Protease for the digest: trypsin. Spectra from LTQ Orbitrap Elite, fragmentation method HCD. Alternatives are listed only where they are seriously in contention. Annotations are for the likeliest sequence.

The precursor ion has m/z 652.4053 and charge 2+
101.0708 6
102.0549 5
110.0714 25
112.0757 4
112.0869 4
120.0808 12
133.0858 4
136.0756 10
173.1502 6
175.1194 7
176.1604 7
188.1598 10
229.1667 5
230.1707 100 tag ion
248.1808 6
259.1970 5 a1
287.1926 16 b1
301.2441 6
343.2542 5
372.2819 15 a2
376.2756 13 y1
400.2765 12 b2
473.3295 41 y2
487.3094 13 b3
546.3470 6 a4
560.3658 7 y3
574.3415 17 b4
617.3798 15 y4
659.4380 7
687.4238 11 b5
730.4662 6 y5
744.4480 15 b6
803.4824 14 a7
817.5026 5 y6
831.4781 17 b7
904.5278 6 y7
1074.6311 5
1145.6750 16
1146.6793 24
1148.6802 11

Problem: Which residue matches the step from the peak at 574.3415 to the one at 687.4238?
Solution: Spacing 113.0823 -> leucine or isoleucine (L/I), residue mass 113.0841.

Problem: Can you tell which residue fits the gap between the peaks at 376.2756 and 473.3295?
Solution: The spacing comes out at 97.0539. That corresponds to proline (P), residue mass 97.0528.

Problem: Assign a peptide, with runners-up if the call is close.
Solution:
- [TMT6plex]-GLSSLGSPK[TMT6plex]	99%

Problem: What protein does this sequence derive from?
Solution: Surfeit locus protein 6 (Surf6, P70279), residues 91 to 99.

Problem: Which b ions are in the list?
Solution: b1, b2, b3, b4, b5, b6 and b7.